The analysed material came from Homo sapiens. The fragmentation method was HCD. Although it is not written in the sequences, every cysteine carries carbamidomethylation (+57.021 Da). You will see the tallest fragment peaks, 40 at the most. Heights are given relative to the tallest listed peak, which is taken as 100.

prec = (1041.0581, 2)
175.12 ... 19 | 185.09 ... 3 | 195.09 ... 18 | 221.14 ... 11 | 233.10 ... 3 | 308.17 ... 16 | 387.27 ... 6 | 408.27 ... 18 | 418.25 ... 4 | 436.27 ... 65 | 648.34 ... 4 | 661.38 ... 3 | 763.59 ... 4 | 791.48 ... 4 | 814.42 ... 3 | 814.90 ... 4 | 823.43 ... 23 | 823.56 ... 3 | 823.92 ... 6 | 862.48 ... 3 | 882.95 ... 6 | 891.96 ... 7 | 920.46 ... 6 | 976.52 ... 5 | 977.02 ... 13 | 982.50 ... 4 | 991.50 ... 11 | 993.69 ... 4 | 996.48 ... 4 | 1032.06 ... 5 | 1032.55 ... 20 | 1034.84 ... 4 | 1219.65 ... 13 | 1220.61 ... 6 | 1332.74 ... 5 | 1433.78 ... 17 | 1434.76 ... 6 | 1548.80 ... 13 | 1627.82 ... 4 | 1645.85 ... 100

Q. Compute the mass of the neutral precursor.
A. That works out to 2080.102 Da: (m/z − 1.00728) × 2.

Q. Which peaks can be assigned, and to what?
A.
175.12 y1
195.09 int GH
308.17 int LGH
387.27 y3
408.27 a4
418.25 b4-18
436.27 b4
648.34 b6
791.48 y6
814.42 y14-18^2+
823.43 y14^2+
862.48 b8
882.95 y15-18^2+
891.96 y15^2+
920.46 y16^2+
976.52 b9
977.02 y17^2+
1032.06 precursor-18^2+
1032.55 precursor-17^2+
1219.65 y10
1332.74 y11
1433.78 y12
1548.80 y13
1645.85 y14

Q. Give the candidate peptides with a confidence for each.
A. KLGHPDTLNQGEFKELVR
Match probability: 99%

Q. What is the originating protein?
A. Protein S100-A9 (S100A9, P06702), residues 25 to 42.

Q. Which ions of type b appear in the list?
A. b4, b6, b8 and b9.